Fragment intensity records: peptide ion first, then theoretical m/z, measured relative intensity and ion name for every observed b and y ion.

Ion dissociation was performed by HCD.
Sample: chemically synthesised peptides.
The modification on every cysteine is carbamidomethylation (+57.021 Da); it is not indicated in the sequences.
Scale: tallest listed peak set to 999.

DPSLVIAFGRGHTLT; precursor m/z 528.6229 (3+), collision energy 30
120.066 185 y1
213.087 824 b2
233.150 216 y2
300.119 793 b3
334.197 51 y3
413.203 185 b4
444.738 206 y8^2+
471.256 175 y4
480.257 598 y9^2+
512.271 247 b5
528.795 72 b10^2+
536.799 999 y10^2+
586.333 958 y11^2+
625.356 62 b6
625.836 103 b12^2+
642.875 340 y12^2+
676.359 134 b13^2+
684.379 41 y6
686.391 628 y13^2+
696.393 31 b7
734.917 51 y14^2+
741.400 278 y7
888.469 381 y8
959.506 700 y9
1072.590 268 y10
1171.658 62 y11

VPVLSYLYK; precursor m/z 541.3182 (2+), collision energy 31
147.113 80 y1
197.128 430 b2
296.197 50 b3
310.176 130 y2
409.281 10 b4
423.260 60 y3
491.784 999 y8^2+
586.324 50 y4
673.356 290 y5
772.460 10 b7
786.440 839 y6
885.508 519 y7
982.561 240 y8

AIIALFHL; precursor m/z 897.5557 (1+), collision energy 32
185.128 170 b2
269.161 999 y2
298.213 420 b3
369.250 859 b4
416.229 470 y3
482.334 360 b5
529.313 130 y4
600.350 130 y5
629.402 150 b6
713.434 80 y6
766.461 170 b7

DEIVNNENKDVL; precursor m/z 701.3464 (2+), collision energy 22
132.102 120 y1
231.170 70 y2
245.077 260 b2
346.197 10 y3
358.161 290 b3
457.229 170 b4
474.292 20 y4
522.770 30 y9^2+
528.751 20 b9^2+
571.272 50 b5
579.312 50 y10^2+
586.265 999 b10^2+
588.335 40 y5
635.799 320 b11^2+
685.315 30 b6
717.378 20 y6
814.358 160 b7
831.421 70 y7
945.464 290 y8
1044.532 230 y9
1056.496 40 b9
1157.616 30 y10
1171.523 829 b10
1270.591 220 b11

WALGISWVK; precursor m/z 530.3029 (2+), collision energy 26
147.113 110 y1
246.181 60 y2
258.124 579 b2
371.208 80 b3
401.745 50 y7^2+
428.229 30 b4
432.261 20 y3
519.293 120 y4
541.313 20 b5
632.377 70 y5
689.398 529 y6
802.482 999 y7
873.519 410 y8

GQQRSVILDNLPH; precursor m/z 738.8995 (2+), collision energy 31
156.077 220 y1
253.130 999 y2
366.214 20 y3
470.247 20 b4
480.257 60 y4
499.275 50 b9^2+
556.296 50 b10^2+
595.283 30 y5
612.838 50 b11^2+
646.359 10 y11^2+
656.347 20 b6
661.365 10 b12^2+
708.367 30 y6
769.432 60 b7
821.452 20 y7
882.516 40 b8
997.543 200 b9
1111.585 180 b10
1224.670 579 b11